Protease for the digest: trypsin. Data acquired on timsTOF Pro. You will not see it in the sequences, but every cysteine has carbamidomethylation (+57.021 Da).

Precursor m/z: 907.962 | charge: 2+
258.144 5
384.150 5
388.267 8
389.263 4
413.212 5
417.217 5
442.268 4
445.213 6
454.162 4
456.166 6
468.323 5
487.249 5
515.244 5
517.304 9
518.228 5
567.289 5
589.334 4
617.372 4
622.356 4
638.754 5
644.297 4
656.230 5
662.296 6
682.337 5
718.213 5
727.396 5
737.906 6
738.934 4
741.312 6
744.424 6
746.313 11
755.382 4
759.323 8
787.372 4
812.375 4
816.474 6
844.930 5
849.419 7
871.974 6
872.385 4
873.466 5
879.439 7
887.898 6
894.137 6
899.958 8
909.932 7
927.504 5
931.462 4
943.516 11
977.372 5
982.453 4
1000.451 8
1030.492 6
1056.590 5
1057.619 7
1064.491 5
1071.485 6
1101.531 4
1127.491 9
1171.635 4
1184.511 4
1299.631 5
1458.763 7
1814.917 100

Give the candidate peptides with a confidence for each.
LGDASAEDLQAQVEQLK
Confidence in the match: near certain, 99%
Runners-up: none found

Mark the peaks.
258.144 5 a3
384.150 5 unknown
388.267 8 unknown
389.263 4 unknown
413.212 5 unknown
417.217 5 unknown
442.268 4 unknown
445.213 6 unknown
454.162 4 unknown
456.166 6 unknown
468.323 5 unknown
487.249 5 a6
515.244 5 b6
517.304 9 y4
518.228 5 unknown
567.289 5 unknown
589.334 4 unknown
617.372 4 unknown
622.356 4 unknown
638.754 5 unknown
644.297 4 b7
656.230 5 unknown
662.296 6 unknown
682.337 5 unknown
718.213 5 unknown
727.396 5 y6-NH3
737.906 6 unknown
738.934 4 unknown
741.312 6 b8-H2O
744.424 6 y6
746.313 11 unknown
755.382 4 unknown
759.323 8 b8
787.372 4 unknown
812.375 4 unknown
816.474 6 unknown
844.930 5 unknown
849.419 7 unknown
871.974 6 unknown
872.385 4 b9
873.466 5 unknown
879.439 7 unknown
887.898 6 unknown
894.137 6 unknown
899.958 8 unknown
909.932 7 unknown
927.504 5 unknown
931.462 4 unknown
943.516 11 y8
977.372 5 unknown
982.453 4 b10-H2O
1000.451 8 b10
1030.492 6 unknown
1056.590 5 y9
1057.619 7 unknown
1064.491 5 unknown
1071.485 6 b11
1101.531 4 unknown
1127.491 9 unknown
1171.635 4 y10
1184.511 4 unknown
1299.631 5 unknown
1458.763 7 y13
1814.917 100 p